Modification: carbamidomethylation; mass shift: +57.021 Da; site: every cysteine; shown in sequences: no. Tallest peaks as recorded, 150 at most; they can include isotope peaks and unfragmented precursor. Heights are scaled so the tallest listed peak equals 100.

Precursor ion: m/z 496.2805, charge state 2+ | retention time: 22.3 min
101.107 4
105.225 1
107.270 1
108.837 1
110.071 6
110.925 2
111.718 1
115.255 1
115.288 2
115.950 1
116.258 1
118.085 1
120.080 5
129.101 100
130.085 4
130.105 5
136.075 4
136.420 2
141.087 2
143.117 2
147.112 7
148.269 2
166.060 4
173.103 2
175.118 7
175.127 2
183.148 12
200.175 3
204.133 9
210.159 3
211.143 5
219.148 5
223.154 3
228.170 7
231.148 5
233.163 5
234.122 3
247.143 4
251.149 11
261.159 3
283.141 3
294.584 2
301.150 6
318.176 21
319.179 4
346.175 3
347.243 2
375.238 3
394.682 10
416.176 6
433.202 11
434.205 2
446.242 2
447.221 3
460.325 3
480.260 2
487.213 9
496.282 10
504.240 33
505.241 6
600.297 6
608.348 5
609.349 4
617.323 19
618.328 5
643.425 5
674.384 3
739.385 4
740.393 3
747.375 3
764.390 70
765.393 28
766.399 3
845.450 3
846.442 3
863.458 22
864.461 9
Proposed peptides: {"KVFIADNGK": 0.99}
Calculated mass: 990.5498 Da | Precursor error: -3.4 ppm | Matched intensity: 78% | Backbone bonds with an ion: 8 of 8 | Neutral mass: 990.546 Da
Peak annotations: a1 (101.107), imm. F (120.080), y1-H2O (129.101), y1-NH3 (130.085), y1-H2O iso1 (130.105), y1 (147.112), a2 (200.175), y2 (204.133), b2-H2O (210.159), b2-NH3 (211.143), internal-VF-CO (219.148), b2 (228.170), internal-FI-CO (233.163), internal-VF (247.143), internal-FI (261.159), y3-NH3 (301.150), y3 (318.176), y3 iso1 (319.179), a3 (347.243), b3 (375.238), y4-NH3 (416.176), y4 (433.202), y4 iso1 (434.205), internal-FIAD (447.221), y5-NH3 (487.213), prec²⁺ (496.282), y5 (504.240), y5 iso1 (505.241), y6-NH3 (600.297), y6 (617.323), y6 iso1 (618.328), b6 (674.384), y7 (764.390), y7 iso1 (765.393), y7 iso2 (766.399), b8 (845.450), y8 (863.458), y8 iso1 (864.461)

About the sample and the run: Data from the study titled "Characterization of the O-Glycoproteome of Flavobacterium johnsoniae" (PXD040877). The sample material stems from Flavobacterium johnsoniae UW101. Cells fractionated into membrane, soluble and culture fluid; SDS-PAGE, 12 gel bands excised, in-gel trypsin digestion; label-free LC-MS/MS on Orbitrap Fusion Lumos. Conditions of this sample: strain: UW101; extract: SDS-PAGE gel bands, trypsin digest. Digestion protease: trypsin. MS used: Orbitrap Fusion Lumos.